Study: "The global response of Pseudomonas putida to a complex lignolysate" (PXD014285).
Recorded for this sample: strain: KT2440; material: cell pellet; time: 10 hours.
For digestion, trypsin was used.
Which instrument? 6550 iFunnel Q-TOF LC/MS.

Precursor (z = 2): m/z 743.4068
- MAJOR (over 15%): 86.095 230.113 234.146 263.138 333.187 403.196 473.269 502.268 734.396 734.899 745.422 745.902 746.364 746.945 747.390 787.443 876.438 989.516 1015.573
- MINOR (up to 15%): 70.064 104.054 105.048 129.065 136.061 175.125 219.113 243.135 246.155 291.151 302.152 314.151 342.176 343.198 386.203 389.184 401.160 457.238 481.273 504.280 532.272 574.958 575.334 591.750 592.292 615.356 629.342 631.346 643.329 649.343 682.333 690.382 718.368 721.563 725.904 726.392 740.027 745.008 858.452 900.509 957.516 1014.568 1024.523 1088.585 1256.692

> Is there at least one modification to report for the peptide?
Negative.

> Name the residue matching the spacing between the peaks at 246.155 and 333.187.
Delta = 87.032; match: serine (S) (residue mass 87.032).

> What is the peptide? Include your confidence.
QTLENINNLLSAR
Chance of being right: 90%

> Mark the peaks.
parent-H2O^2 M+1: 734.899
parent-H2O^2: 734.396
imm. L/I: 86.095
y(7): 787.443
y(3): 333.187
b(2): 230.113
y(9): 1014.568
y(2): 246.155
internal NIN: 342.176
b(3): 343.198
y(11): 1256.692
b(6)-NH3: 682.333

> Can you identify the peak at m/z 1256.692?
What appears at m/z 1256.692 is y(11), namely the last 11 residues (LENINNLLSAR), charge 1+.

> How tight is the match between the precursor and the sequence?
The theoretical m/z is 743.4046, which gives an error of +2.9 ppm.